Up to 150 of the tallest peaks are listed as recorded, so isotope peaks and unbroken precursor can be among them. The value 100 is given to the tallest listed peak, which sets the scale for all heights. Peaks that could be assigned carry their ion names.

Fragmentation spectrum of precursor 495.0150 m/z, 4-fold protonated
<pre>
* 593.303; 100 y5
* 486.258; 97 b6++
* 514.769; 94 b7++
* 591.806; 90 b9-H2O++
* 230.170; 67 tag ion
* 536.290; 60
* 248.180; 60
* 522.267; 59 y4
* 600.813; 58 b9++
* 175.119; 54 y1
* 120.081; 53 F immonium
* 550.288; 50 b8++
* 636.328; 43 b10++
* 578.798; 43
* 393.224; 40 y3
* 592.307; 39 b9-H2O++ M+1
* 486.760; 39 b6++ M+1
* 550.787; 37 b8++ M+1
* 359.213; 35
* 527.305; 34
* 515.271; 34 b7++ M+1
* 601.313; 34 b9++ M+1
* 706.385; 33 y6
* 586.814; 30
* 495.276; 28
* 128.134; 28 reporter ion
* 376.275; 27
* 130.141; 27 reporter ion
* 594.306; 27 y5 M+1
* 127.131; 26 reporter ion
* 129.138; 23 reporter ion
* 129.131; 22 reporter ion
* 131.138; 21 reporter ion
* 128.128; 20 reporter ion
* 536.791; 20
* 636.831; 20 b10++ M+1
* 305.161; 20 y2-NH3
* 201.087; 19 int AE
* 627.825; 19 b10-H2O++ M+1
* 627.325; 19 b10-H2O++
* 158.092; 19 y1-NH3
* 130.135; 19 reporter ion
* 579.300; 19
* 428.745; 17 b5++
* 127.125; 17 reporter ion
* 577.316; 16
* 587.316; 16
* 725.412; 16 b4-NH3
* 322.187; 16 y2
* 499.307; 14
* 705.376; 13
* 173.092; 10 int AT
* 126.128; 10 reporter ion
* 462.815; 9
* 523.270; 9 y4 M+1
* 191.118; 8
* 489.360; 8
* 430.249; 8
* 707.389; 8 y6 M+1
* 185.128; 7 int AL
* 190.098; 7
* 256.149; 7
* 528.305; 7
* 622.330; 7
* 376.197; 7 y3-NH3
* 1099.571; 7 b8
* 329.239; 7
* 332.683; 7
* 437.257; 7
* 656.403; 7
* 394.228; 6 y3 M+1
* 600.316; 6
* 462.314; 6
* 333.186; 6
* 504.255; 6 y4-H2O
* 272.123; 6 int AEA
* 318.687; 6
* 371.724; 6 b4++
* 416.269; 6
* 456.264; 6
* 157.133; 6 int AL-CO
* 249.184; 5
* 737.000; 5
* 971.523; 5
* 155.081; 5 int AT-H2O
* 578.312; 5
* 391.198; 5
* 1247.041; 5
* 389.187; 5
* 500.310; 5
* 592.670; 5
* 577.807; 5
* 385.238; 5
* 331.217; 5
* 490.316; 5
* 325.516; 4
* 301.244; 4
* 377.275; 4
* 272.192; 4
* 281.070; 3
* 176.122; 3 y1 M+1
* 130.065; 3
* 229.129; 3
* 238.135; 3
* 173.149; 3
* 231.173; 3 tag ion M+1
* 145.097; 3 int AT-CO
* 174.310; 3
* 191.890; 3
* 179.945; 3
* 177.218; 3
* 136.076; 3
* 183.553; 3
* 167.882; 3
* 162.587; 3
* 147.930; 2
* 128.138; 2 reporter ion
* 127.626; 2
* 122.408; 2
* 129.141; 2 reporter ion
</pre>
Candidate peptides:
1) [+229.1629]-NRLENDGATALAEAFR (99%)
Calculated monoisotopic mass: 1976.0278 Da; Bond coverage: 12 of 15; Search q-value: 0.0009; From protein: Ran GTPase-activating protein 1 (RANGAP1, P46060); Protein positions: 190-205; Protein's organism: Homo sapiens; Neutral mass: 1976.031 Da; Residues the ladder does not order: N1-E4

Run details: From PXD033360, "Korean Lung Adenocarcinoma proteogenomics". The origin of the sample is Homo sapiens. Recorded for this sample: material: lung tissue; clinical group: never-smoker lung adenocarcinoma without EGFR or ALK alteration; extract: tryptic peptides, high-pH reversed-phase fraction, global proteome; fraction: 6. Digestion: trypsin. Data were collected with HCD fragmentation on Q Exactive.